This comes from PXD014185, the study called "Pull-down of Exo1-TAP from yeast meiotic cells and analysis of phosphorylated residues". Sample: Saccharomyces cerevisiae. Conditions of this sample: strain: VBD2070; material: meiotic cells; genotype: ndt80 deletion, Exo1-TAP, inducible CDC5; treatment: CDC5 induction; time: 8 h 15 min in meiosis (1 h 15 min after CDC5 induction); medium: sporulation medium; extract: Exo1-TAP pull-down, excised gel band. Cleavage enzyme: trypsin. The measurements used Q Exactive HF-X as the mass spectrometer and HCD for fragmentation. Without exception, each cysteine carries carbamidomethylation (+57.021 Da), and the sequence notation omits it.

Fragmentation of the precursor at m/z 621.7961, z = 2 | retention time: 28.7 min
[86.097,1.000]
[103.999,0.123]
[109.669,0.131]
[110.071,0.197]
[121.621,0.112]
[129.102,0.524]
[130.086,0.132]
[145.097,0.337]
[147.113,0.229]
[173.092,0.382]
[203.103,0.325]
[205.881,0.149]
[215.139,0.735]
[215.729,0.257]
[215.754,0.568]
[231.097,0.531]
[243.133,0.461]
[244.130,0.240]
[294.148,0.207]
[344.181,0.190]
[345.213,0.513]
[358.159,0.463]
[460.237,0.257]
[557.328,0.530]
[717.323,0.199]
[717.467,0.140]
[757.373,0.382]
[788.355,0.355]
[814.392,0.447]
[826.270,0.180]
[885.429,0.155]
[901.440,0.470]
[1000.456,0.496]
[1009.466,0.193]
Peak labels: 147.113 -> y1+; 345.213 -> y3+; 460.237 -> y4+; 757.373 -> y7+; 814.392 -> y8+; 885.429 -> y9+; 1000.456 -> y10+; 243.133 -> b2+; 358.159 -> b3+; 129.102 -> y1-H2O+; 130.086 -> y1-NH3+; 215.139 -> a2+; 86.097 -> L/I immonium
Interpretation: LEDAGPAEDPTK
Probability: 99%
PTMs: none
Calculated mass: 1241.5776 Da
Precursor error: +0.1 ppm
Backbone bonds with an ion: 7 of 11
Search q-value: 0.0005
Organism: Saccharomyces cerevisiae
Stretches of unproven order: L1-E2, P6-E8, P10-T11